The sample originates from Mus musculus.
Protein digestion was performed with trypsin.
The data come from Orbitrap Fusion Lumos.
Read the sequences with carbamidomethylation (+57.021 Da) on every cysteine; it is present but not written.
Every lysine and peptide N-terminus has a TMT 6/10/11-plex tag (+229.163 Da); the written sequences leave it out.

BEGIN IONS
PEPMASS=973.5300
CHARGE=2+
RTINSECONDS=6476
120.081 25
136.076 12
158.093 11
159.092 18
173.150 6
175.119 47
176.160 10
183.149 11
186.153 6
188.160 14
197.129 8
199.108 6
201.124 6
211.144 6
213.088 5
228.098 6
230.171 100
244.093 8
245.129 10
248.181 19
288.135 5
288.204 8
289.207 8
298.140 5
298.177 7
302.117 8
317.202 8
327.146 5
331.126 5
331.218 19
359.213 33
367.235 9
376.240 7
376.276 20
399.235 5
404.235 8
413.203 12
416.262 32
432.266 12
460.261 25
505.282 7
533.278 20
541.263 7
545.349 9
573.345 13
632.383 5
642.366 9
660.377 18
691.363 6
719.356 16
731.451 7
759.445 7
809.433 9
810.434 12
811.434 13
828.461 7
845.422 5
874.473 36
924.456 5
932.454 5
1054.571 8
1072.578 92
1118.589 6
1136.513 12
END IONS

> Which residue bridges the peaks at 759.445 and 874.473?
The interval measures 115.028 and matches aspartate (D), residue mass 115.027.

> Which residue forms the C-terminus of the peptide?
Arginine, written R.

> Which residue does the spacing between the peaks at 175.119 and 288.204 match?
The separation is 113.085, consistent with leucine or isoleucine (L/I) at residue mass 113.084.

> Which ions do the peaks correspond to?
y1+ = 175.119, y2+ = 288.204, y3+ = 416.262, y7+ = 828.461, y9+ = 1072.578, b1+ = 359.213, b2+ = 460.261, b3+ = 573.345, b4+ = 660.377, b5+ = 759.445, b6+ = 874.473, b8+ = 1118.589, y1-NH3+ = 158.093, y3-NH3+ = 399.235, y7-NH3+ = 811.434, y9-H2O+ = 1054.571, b4-H2O+ = 642.366, a1+ = 331.218, a2+ = 432.266, a3+ = 545.349, a4+ = 632.383, a5+ = 731.451, internal-PL-CO = 183.149, internal-LS = 201.124, internal-PL = 211.144, internal-DP = 213.088, internal-DQ = 244.093, internal-PF = 245.129, internal-PLS = 298.177, internal-SDQ = 331.126, internal-PLSD = 413.203, internal-PLSDQ = 541.263, imm(F) = 120.081, intact tag = 230.171

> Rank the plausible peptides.
#1 ETLSVDPFPLSDQIR - 0.99